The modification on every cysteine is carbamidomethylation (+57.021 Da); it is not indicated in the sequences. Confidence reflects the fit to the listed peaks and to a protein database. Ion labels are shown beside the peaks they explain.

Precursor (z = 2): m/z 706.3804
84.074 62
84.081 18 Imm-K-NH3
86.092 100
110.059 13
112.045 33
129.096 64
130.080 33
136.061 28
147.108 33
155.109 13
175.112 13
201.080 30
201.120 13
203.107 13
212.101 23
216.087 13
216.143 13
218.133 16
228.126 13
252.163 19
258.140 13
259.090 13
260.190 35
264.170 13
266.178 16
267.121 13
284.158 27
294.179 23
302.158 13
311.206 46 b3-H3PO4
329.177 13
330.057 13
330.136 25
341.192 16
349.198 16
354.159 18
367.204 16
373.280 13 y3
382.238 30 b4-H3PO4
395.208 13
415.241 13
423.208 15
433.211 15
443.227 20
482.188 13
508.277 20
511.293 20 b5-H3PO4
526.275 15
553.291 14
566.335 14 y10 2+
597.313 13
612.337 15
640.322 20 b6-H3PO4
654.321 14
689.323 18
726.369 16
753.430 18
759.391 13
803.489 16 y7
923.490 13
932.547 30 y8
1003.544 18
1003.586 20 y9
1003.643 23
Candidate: S[Phospho]IKAEEISTLIK
Probability: 0.99
Mods: phosphorylation on S1
Molecular formula: C59H107N14O23P
Theoretical neutral mass: 1410.7371 Da
Error: +6.5 ppm
Intensity explained: 17%
Bond coverage: 5 of 11
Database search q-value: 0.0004
Organism: Bacillus subtilis
Precursor neutral mass: 1410.746 Da
Order not fixed by the main ion series: S1-I2, E6-T9, L10-K12

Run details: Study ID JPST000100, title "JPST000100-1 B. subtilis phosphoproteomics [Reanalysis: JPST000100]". The material is from Bacillus subtilis. Recorded for this sample: extract: phosphopeptide enrichment. Digestion enzyme: trypsin. Instrument: TripleTOF 5600.